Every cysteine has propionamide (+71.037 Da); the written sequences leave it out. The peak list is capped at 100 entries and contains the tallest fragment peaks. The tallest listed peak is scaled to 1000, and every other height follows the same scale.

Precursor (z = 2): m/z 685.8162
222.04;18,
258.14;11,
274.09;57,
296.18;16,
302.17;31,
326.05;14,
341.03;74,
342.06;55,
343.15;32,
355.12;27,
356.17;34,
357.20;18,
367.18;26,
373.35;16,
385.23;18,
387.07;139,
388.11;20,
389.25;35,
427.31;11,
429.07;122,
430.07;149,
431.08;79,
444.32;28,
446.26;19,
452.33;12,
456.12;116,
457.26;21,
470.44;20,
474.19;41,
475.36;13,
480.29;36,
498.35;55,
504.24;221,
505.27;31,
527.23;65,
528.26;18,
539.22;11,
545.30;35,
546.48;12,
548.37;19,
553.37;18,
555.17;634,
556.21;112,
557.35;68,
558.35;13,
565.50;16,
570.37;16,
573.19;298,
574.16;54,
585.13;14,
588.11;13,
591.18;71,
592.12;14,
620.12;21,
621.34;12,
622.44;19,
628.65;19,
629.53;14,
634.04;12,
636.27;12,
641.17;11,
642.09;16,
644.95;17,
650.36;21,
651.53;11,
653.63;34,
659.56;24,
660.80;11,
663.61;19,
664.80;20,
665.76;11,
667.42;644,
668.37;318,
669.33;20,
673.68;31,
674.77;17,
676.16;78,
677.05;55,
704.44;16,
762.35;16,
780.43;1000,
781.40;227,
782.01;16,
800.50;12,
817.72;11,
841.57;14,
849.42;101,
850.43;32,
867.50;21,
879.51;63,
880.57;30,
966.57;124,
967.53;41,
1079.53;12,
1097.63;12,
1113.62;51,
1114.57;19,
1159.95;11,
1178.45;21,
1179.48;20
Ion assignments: 274.09 (y2), 389.25 (y3), 504.24 (y4), 667.42 (y5), 780.43 (y6), 879.51 (y7), 966.57 (y8), 1113.62 (y9), 591.18 (b5), 867.50 (b7), 650.36 (y5-NH3), 387.07 (b3-H2O), 474.19 (b4-H2O), 573.19 (b5-H2O), 849.42 (b7-H2O), 1178.45 (b10-H2O), 475.36 (b4-H2O isotope), 505.27 (y4 isotope), 592.12 (b5 isotope), 651.53 (y5-NH3 isotope), 668.37 (y5 isotope), 781.40 (y6 isotope), 880.57 (y7 isotope), 967.53 (y8 isotope), 1114.57 (y9 isotope)
Peptide call: EQM[+15.9949]SVLYDDVR
ID confidence: 99%
Modifications: oxidation on M3
Theoretical neutral mass: 1369.6184 Da
Intensity explained: 56%
Bond coverage: 8 of 10
Measured neutral mass: 1369.618 Da
Residues the ladder does not order: E1-Q2, V10-R11

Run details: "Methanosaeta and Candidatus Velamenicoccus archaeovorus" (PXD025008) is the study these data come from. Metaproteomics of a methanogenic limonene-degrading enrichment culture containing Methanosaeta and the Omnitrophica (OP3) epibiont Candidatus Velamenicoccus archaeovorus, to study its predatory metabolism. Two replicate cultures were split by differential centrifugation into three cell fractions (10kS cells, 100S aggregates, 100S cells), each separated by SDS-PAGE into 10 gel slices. The sample: run type: fraction series; organism: Methanosaeta and Candidatus Velamenicoccus archaeovorus (enrichment culture); material: cells; medium: methanogenic medium with limonene as carbon source; fraction: gel slice 01. Protease used: trypsin. The peptide ions were fragmented by CID; the mass spectrometer was LTQ Orbitrap Velos. Fragment masses are of low resolution, good to about 0.5 m/z.